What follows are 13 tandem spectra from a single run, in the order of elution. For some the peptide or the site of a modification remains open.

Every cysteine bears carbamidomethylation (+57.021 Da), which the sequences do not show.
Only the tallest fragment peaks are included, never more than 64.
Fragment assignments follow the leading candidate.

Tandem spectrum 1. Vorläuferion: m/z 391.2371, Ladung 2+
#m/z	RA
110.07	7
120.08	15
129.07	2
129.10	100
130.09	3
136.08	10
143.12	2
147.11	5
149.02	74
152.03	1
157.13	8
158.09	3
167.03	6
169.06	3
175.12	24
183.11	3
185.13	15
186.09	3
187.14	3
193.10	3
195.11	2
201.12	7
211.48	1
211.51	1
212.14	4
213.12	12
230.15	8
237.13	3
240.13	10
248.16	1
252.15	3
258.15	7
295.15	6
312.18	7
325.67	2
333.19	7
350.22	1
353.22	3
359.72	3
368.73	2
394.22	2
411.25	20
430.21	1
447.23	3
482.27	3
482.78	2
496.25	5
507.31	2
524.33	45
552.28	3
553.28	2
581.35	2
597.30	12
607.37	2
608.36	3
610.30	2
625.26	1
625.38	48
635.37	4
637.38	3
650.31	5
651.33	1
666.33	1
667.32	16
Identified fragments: none made
Sequence: not identified

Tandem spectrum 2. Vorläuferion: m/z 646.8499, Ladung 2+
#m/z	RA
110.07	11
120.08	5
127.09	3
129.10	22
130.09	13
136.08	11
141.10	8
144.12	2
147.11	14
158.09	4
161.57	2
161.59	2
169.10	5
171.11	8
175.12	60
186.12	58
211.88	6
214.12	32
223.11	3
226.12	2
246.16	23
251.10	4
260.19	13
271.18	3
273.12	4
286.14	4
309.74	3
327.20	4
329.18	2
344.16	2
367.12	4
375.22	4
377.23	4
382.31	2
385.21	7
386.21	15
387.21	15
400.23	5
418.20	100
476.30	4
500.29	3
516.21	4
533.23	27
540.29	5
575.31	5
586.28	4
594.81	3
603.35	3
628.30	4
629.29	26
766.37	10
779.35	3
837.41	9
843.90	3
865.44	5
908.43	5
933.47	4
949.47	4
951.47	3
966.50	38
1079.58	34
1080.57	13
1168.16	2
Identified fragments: 147.11 y1, 766.37 y6, 865.44 y7, 966.50 y8, 1079.58 y9, 540.29 y9^2, 214.12 b2, 327.20 b3, 129.10 y1-18, 130.09 y1-17, 586.28 y5-17, 949.47 y8-17, 186.12 a2, 136.08 Y immonium
Sequence: NVITVYRGNEK
Reliability: moderate, 70%
Alternative assignments: n/a

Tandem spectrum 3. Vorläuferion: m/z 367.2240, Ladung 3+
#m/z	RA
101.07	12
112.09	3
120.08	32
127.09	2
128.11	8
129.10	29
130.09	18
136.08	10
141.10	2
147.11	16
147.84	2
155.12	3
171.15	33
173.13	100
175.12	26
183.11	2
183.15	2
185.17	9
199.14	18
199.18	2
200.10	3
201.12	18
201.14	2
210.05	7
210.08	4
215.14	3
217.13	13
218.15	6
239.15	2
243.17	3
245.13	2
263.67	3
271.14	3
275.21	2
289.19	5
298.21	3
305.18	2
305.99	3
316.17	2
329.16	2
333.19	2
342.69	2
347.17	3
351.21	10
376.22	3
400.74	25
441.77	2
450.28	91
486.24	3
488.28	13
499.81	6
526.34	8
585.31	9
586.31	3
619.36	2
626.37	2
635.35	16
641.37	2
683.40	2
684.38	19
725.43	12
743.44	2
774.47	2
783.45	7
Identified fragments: 175.12 y1, 347.17 y3, 351.21 y6^2, 400.74 y7^2, 450.28 y8^2, 499.81 y9^2, 201.12 b2, 486.24 y4-17, 585.31 y5-17, 683.40 y6-18, 684.38 y6-17, 342.69 y6-17^2, 783.45 y7-17, 183.11 b2-18, 173.13 a2, 171.15 internal VV-28, 199.14 internal VV, 298.21 internal VVV, 112.09 R-17 immonium
Sequence: TVVVVVRGDR
Reliability: very strong, 98%
Alternative assignments: n/a
Molecular formula: C47H86N16O14
Bonds covered: 6 of 9

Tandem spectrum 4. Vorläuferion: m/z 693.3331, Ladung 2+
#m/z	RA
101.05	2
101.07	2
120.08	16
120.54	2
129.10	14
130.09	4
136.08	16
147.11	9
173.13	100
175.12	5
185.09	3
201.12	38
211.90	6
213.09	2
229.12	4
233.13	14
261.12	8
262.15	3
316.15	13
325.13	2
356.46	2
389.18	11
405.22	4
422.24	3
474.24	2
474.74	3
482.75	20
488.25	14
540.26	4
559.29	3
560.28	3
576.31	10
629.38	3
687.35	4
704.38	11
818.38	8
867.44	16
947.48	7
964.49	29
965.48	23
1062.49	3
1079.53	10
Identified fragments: none made
Sequence: unidentified

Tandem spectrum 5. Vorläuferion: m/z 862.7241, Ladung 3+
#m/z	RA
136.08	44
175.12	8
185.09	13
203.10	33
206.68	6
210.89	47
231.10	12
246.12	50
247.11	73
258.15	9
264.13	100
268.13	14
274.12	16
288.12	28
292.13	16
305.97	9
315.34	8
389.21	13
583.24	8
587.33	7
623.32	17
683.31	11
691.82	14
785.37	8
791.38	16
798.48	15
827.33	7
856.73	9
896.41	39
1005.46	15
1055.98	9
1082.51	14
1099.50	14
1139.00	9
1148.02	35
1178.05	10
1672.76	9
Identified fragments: none made
Sequence: no reliable match

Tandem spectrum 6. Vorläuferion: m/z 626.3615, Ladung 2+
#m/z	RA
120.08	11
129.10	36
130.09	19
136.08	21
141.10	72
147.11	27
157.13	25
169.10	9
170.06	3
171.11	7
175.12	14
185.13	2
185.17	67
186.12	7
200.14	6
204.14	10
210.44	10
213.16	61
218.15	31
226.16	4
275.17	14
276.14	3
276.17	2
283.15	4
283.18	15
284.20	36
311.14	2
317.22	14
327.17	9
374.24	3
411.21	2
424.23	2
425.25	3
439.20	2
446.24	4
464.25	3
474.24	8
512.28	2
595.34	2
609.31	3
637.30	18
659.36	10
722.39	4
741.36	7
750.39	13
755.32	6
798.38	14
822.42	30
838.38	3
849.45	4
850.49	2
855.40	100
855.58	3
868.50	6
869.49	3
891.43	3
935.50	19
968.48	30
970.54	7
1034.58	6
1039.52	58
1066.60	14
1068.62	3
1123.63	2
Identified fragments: none made
Sequence: no reliable match
A peptide near this m/z would explain some peaks: LVAIGGNYSTTR (2+), giving 175.12 y1, 213.16 b2, 276.17 y2, 284.20 b3, 464.25 y4, 798.38 y7, 855.40 y8, 968.48 y9, 1039.52 y10

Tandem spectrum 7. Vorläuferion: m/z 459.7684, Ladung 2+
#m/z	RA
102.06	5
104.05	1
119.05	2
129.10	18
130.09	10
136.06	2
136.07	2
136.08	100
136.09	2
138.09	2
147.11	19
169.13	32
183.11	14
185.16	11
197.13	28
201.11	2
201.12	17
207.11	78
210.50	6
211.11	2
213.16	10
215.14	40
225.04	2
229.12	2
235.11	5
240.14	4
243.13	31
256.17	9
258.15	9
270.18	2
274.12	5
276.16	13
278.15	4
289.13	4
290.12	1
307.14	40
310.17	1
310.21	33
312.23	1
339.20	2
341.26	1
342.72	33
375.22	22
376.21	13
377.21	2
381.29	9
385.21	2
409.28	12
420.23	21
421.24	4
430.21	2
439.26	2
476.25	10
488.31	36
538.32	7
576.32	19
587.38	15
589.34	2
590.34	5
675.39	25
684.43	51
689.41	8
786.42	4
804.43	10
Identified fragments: 147.11 y1, 276.16 y2, 488.31 y4, 587.38 y5, 684.43 y6, 342.72 y6^2, 235.11 b2, 129.10 y1-18, 130.09 y1-17, 258.15 y2-18, 207.11 a2, 169.13 internal PV-28, 185.16 internal VL-28, 197.13 internal PV, 201.12 internal VE-28, 211.11 internal VE-18, 213.16 internal VL, 229.12 internal VE, 310.21 internal PVL, 312.23 internal VLV, 409.28 internal PVLV, 538.32 internal PVLVE, 102.06 E immonium, 136.08 Y immonium
Sequence: AYPVLVEK
Reliability: moderate, 80%
Alternative assignments: n/a
Likely interfering peptide: IEVGVICK (2+), giving 243.13 b2, 307.14 y2, 420.23 y3, 576.32 y5, 675.39 y6, 804.43 y7

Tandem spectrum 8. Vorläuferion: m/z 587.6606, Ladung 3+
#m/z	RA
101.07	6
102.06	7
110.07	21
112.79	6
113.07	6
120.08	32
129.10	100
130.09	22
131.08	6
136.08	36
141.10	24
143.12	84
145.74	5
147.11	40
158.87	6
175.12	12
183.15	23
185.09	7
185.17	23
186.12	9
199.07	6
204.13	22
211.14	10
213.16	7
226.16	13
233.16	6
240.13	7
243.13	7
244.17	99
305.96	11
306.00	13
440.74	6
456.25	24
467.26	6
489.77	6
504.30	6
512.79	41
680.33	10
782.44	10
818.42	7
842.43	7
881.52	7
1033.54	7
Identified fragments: none made
Sequence: none found

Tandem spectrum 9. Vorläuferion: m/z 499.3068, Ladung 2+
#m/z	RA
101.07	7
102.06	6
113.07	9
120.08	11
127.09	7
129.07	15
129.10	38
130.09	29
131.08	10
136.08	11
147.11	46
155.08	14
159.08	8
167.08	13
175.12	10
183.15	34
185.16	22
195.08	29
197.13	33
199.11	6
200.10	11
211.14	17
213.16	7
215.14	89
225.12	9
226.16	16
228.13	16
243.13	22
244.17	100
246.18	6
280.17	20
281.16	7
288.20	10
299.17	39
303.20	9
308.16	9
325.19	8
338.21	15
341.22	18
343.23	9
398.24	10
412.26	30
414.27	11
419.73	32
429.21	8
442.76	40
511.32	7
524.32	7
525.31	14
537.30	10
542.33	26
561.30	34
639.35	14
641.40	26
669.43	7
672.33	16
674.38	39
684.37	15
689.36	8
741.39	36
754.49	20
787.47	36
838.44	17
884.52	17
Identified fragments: 147.11 y1, 246.18 y2, 674.38 y6, 787.47 y7, 884.52 y8, 442.76 y8^2, 211.14 b2, 525.31 b5, 639.35 b6, 129.10 y1-18, 130.09 y1-17, 542.33 y5-18, 183.15 a2, 325.19 internal PLN, 429.21 internal LNSN
Sequence: LPLNSNLVK
Reliability: strong, 95%
Alternative assignments: n/a
Molecular formula: C45H80N12O13
Bonds covered: 7 of 8
Likely interfering peptide: GTPGFSFGVK (2+), giving 159.08 b2, 303.20 y3, 537.30 y5, 684.37 y6, 741.39 y7, 838.44 y8

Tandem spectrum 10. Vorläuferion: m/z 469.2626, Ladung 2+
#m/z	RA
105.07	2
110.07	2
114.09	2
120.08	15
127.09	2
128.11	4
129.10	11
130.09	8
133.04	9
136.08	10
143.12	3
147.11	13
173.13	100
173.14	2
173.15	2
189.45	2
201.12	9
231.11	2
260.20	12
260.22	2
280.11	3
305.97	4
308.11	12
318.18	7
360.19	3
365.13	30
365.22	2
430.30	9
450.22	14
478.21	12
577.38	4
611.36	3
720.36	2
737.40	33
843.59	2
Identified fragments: 147.11 y1, 260.20 y2, 430.30 y4, 577.38 y5, 737.40 y6, 201.12 b2, 129.10 y1-18, 130.09 y1-17, 173.13 a2, 280.11 internal CF-28, 308.11 internal CF, 318.18 internal FGI, 365.13 internal CFG, 478.21 internal ICFG, 120.08 F immonium, 133.04 C(cam) immonium
Sequence: SICFGIIK
Reliability: strong, 90%
Alternative assignments: n/a
Molecular formula: C43H72N10O11S
Bonds covered: 5 of 7

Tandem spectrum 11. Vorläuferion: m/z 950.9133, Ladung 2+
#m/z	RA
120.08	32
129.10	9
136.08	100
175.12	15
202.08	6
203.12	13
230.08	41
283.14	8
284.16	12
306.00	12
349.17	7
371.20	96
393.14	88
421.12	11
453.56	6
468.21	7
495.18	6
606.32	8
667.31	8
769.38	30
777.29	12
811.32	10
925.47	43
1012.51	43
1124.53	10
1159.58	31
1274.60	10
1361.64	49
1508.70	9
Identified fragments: none made
Sequence: unknown

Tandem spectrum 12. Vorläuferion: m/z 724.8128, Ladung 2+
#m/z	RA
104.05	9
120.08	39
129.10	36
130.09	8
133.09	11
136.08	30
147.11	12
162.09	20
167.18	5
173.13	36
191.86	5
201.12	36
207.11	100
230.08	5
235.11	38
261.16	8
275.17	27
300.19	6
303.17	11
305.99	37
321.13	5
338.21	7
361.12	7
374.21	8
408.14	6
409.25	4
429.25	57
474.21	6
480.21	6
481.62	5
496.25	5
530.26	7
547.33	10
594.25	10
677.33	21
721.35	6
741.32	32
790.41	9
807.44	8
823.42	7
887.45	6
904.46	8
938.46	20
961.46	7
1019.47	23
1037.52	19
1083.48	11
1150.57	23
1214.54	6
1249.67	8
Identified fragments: 147.11 y1, 480.21 y4, 594.25 y5, 741.32 y6, 1083.48 y9, 1214.54 y10, 235.11 b2, 129.10 y1-18, 130.09 y1-17, 530.26 y5-64, 677.33 y6-64, 790.41 y7-64, 904.46 y8-64, 207.11 a2, 361.12 internal MDN, 104.05 M immonium, 120.08 F immonium
Sequence: SFMDNLFNM(ox)ADK
Reliability: strong, 90%
Alternative assignments: n/a
Molecular formula: C62H93N15O21S2
Bonds covered: 6 of 11

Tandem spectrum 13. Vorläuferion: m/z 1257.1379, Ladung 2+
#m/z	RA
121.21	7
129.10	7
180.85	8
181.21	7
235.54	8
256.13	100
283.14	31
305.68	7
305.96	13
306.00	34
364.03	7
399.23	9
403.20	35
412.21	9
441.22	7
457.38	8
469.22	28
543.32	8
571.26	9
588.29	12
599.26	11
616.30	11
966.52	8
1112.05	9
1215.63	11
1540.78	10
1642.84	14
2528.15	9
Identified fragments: none made
Sequence: unknown

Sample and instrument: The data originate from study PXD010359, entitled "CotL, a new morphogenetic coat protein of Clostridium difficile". In terms of species, the sample is from Clostridioides difficile 630. Recorded for this sample: strain: 630; material: spores; extract: total spore proteins, urea 8 M. The sample was digested using trypsin. Note that the data were acquired on Q Exactive HF with HCD fragmentation.